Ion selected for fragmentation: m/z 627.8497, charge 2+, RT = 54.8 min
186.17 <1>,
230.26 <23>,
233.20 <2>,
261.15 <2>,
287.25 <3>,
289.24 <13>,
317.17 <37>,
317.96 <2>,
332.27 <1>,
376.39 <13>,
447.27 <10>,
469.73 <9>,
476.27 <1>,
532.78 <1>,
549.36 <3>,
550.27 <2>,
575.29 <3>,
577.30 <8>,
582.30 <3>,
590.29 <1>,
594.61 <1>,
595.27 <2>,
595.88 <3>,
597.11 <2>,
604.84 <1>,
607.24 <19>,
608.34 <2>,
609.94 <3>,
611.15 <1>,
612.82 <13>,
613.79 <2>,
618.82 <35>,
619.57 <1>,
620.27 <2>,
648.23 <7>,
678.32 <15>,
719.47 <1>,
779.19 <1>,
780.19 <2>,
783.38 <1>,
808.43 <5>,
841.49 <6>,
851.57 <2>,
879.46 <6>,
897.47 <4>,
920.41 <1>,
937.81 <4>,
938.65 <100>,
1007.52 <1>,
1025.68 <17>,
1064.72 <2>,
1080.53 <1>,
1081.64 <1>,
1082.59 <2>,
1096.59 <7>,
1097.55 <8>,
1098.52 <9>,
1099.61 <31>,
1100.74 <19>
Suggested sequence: [TMT6plex]-SPYAC[Carbamidomethyl]AK[TMT6plex] - high, 99%
Modified residues: a TMT 6/10/11-plex tag on the N-terminus, carbamidomethylation on C5 and a TMT 6/10/11-plex tag on K7
Precursor mass error: +0.4 ppm
Explained intensity: 60%
Backbone bonds with an ion: 6 of 6
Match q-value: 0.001
Protein: GDP-mannose 4,6-dehydratase (PAPYR_3351, A0ABQ8US38)
Precursor neutral mass: 1253.685 Da
Residues whose order the peaks leave open: none
Fragment ions:
186.17 <1> = ?,
230.26 <23> = ?,
233.20 <2> = ?,
261.15 <2> = ?,
287.25 <3> = ?,
289.24 <13> = a1,
317.17 <37> = b1,
317.96 <2> = ?,
332.27 <1> = ?,
376.39 <13> = y1,
447.27 <10> = y2,
469.73 <9> = y6 2+,
476.27 <1> = ?,
532.78 <1> = ?,
549.36 <3> = a3,
550.27 <2> = ?,
575.29 <3> = ?,
577.30 <8> = b3,
582.30 <3> = ?,
590.29 <1> = ?,
594.61 <1> = ?,
595.27 <2> = ?,
595.88 <3> = ?,
597.11 <2> = ?,
604.84 <1> = ?,
607.24 <19> = y3,
608.34 <2> = y3 isotope,
609.94 <3> = ?,
611.15 <1> = ?,
612.82 <13> = ?,
613.79 <2> = ?,
618.82 <35> = p-H2O 2+,
619.57 <1> = ?,
620.27 <2> = a4,
648.23 <7> = b4,
678.32 <15> = y4,
719.47 <1> = ?,
779.19 <1> = ?,
780.19 <2> = ?,
783.38 <1> = ?,
808.43 <5> = b5,
841.49 <6> = y5,
851.57 <2> = ?,
879.46 <6> = b6,
897.47 <4> = ?,
920.41 <1> = ?,
937.81 <4> = ?,
938.65 <100> = y6,
1007.52 <1> = ?,
1025.68 <17> = ?,
1064.72 <2> = ?,
1080.53 <1> = ?,
1081.64 <1> = ?,
1082.59 <2> = ?,
1096.59 <7> = ?,
1097.55 <8> = ?,
1098.52 <9> = ?,
1099.61 <31> = ?,
1100.74 <19> = ?

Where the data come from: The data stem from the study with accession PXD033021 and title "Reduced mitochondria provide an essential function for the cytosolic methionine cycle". Sample species: Paratrimastix pyriformis. Experimental condition: material: cells; tmt channels: differential centrifugation subcellular fractions (LOPIT). Protease used: trypsin. Fragmentation was carried out by CID, with Orbitrap Fusion as the instrument. Low-resolution MS/MS; allow 0.5 m/z on fragment masses.